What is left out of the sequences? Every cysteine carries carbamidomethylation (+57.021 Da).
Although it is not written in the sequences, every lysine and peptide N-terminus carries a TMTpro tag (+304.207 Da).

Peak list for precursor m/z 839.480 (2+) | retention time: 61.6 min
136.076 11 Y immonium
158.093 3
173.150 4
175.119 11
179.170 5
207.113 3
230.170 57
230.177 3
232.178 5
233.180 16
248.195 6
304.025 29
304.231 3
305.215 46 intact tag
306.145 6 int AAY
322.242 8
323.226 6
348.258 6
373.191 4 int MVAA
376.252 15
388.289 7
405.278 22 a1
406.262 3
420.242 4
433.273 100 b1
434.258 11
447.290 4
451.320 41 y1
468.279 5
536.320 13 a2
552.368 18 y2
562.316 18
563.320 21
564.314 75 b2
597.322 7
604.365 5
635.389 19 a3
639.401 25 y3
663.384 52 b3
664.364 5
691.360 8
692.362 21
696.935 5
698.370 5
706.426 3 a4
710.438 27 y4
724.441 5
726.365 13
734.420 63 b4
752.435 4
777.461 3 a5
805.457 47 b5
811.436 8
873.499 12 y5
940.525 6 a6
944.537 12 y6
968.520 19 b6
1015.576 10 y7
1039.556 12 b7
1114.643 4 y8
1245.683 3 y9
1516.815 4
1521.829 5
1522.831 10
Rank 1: QMVAAYASTK [secure, 99%]
PTMs: only the fixed ones; Molecular formula: C62[13C]14H126N14[15N]4O21S; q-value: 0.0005; Source protein: Estradiol 17-beta-dehydrogenase 2 (Hsd17b2, Q62730); Position in protein: 228-237; Organism: Rattus norvegicus; Cleavage: one end was not made by the enzyme; Residues whose order the peaks leave open: none

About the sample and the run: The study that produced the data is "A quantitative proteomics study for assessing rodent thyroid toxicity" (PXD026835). The sample was sourced from Rattus norvegicus. Sample details: strain: Wistar (RjHan:WI), male; material: liver; fraction: 1. Cleaved with trypsin. Instrument: Q Exactive HF (fragmentation by HCD).